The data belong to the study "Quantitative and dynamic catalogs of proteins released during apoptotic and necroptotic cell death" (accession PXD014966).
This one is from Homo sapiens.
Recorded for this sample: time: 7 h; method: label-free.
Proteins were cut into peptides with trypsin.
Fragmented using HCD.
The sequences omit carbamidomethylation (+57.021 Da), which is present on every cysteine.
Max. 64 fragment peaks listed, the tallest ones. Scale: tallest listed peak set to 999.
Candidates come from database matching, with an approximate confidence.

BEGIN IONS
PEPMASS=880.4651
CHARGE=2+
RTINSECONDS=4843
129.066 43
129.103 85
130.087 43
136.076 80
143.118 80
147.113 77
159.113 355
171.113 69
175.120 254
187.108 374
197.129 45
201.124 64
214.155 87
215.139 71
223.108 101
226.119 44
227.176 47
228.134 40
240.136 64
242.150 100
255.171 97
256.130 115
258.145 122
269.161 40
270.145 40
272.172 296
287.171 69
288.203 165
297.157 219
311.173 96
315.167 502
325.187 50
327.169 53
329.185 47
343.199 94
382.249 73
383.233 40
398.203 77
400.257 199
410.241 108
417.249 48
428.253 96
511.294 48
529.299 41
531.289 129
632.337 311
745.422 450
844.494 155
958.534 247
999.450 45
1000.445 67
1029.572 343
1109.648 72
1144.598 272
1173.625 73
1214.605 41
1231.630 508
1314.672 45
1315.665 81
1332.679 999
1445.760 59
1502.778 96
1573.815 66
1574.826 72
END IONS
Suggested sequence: SVAGITSDANVLTNELR [99%]
Chemical formula: C73H126N22O28 | Explained intensity: 79% | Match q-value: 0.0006 | Source protein: Proteasome subunit alpha type-4 (PSMA4, P25789) | Measured neutral mass: 1758.916 Da | Cleavage: one end was not made by the enzyme
Labelled peaks: 175.120 y1, 288.203 y2, 417.249 y3, 531.289 y4, 632.337 y5, 745.422 y6, 844.494 y7, 958.534 y8, 1029.572 y9, 1144.598 y10, 1231.630 y11, 1332.679 y12, 1445.760 y13, 1502.778 y14, 1573.815 y15, 187.108 b2, 258.145 b3, 315.167 b4, 428.253 b5, 529.299 b6, 1214.605 y11-NH3, 1314.672 y12-H2O, 240.136 b3-H2O, 297.157 b4-H2O, 410.241 b5-H2O, 159.113 a2, 287.171 a4, 400.257 a5, 129.066 int AG, 143.118 int VA-CO, 171.113 int VA, 197.129 int IT-H2O, 215.139 int IT, 228.134 int VAG, 242.150 int AGI, 311.173 int LTN-H2O, 329.185 int LTN, 343.199 int AGIT, 1574.826 y15 iso1